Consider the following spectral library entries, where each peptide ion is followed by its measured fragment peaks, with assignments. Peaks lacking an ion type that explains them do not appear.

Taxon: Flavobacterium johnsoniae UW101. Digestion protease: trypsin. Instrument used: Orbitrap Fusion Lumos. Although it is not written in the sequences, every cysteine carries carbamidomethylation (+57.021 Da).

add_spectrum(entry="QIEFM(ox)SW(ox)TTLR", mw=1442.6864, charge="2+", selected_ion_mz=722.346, peaks={175.118: (41, "y1"), 214.154: (65, "a2"), 224.138: (29, "b2-18"), 225.122: (14, "b2-17"), 242.149: (10, "b2"), 271.175: (7, "y2-17"), 288.202: (13, "y2"), 353.180: (29, "b3-18"), 354.164: (18, "b3-17"), 371.190: (10, "b3"), 389.249: (12, "y3"), 437.146: (7, "M(ox)SW(ox) internal"), 490.296: (30, "y4"), 500.246: (7, "b4-18"), 501.233: (9, "b4-17"), 692.367: (23, "y5"), 713.343: (11, "precursor-18^2"), 761.388: (12, "y6-18"), 779.400: (89, "y6"), 862.436: (45, "y7-64"), 926.435: (20, "y7"), 1009.504: (61, "y8-64"), 1073.502: (16, "y8"), 1138.545: (100, "y9-64"), 1202.540: (17, "y9"), 1251.632: (9, "y10-64")})
Chance of being right: 0.90

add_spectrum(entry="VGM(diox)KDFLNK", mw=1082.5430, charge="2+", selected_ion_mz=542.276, peaks={129.101: (100, "a2"), 130.085: (19, "y1-17"), 147.112: (38, "y1"), 157.096: (18, "b2"), 193.063: (6, "GM(diox)-28 internal"), 221.058: (7, "GM(diox) internal"), 243.144: (5, "y2-18"), 244.128: (18, "y2-17"), 261.154: (40, "y2"), 263.101: (7, "DF internal"), 292.130: (11, "a3"), 320.126: (16, "b3"), 349.152: (6, "GM(diox)K internal"), 357.211: (6, "y3-17"), 374.238: (8, "y3"), 376.185: (6, "DFL internal"), 382.717: (4, "y6^2"), 407.157: (5, "M(diox)KD internal"), 448.218: (4, "b4"), 464.178: (12, "GM(diox)KD internal"), 464.233: (11, "y7^2"), 483.738: (3, "y8-18^2"), 492.742: (70, "y8^2"), 504.279: (7, "y4-17"), 521.306: (18, "y4"), 533.767: (6, "precursor-17^2"), 545.236: (11, "b5-18"), 563.247: (15, "b5"), 619.307: (5, "y5-17"), 636.331: (27, "y5"), 682.317: (5, "a6"), 692.300: (4, "b6-18"), 710.314: (16, "b6"), 747.401: (5, "y6-17"), 764.426: (19, "y6"), 795.400: (6, "a7"), 823.398: (19, "b7"), 910.429: (3, "y7-17"), 927.455: (10, "y7"), 937.438: (5, "b8"), 967.450: (12, "y8-17"), 984.476: (47, "y8")})
Chance of being right: 0.90

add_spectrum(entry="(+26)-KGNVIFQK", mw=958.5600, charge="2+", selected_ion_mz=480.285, peaks={101.070: (36, "Q immonium"), 101.106: (5, "K immonium"), 120.080: (77, "F immonium"), 127.122: (12, "a1"), 129.101: (90, "y1-18"), 130.085: (46, "y1-17"), 147.112: (67, "y1"), 155.117: (46, "b1"), 195.112: (6, "b2-17"), 212.138: (5, "b2"), 257.159: (38, "y2-18"), 258.143: (71, "y2-17"), 261.158: (6, "b5-17^2"), 271.139: (15, "GNV internal"), 275.170: (26, "y2"), 276.133: (28, "FQ internal"), 309.154: (22, "b3-17"), 326.181: (12, "b3"), 384.222: (7, "GNVI internal"), 397.254: (37, "a4"), 405.211: (7, "y3-17"), 408.222: (100, "b4-17"), 422.238: (48, "y3"), 425.248: (84, "b4"), 471.771: (99, "precursor-17^2"), 510.337: (36, "a5"), 521.305: (99, "b5-17"), 535.321: (18, "y4"), 538.332: (99, "b5"), 634.385: (6, "y5"), 657.404: (24, "a6"), 667.389: (5, "b6-18"), 668.372: (38, "b6-17"), 685.398: (63, "b6"), 748.428: (10, "y6"), 788.425: (5, "y7-17"), 796.430: (10, "b7-17"), 805.450: (30, "y7"), 813.455: (12, "b7")})
Chance of being right: 0.90

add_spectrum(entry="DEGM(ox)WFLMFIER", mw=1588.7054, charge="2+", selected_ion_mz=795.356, peaks={158.091: (5, "y1-17"), 159.091: (13, "W immonium"), 175.118: (33, "y1"), 205.063: (14, "GM(ox) internal"), 217.081: (22, "a2"), 233.164: (5, "FL-28 internal"), 243.133: (5, "IE internal"), 245.076: (28, "b2"), 261.159: (6, "FL internal"), 279.114: (5, "MF internal"), 284.086: (6, "b3-18"), 287.134: (8, "y2-17"), 302.097: (76, "b3"), 304.160: (13, "y2"), 306.159: (9, "WF-28 internal"), 334.154: (7, "WF internal"), 391.143: (8, "GM(ox)W internal"), 392.198: (15, "FLM internal"), 400.216: (7, "y3-17"), 417.244: (16, "y3"), 449.132: (15, "b4"), 564.311: (44, "y4"), 571.211: (7, "b5-64"), 695.351: (56, "y5"), 791.402: (5, "y6-17"), 808.434: (97, "y6"), 955.502: (100, "y7"), 1124.561: (6, "y8-17"), 1141.580: (77, "y8"), 1281.635: (14, "y10-64")})
Chance of being right: 0.99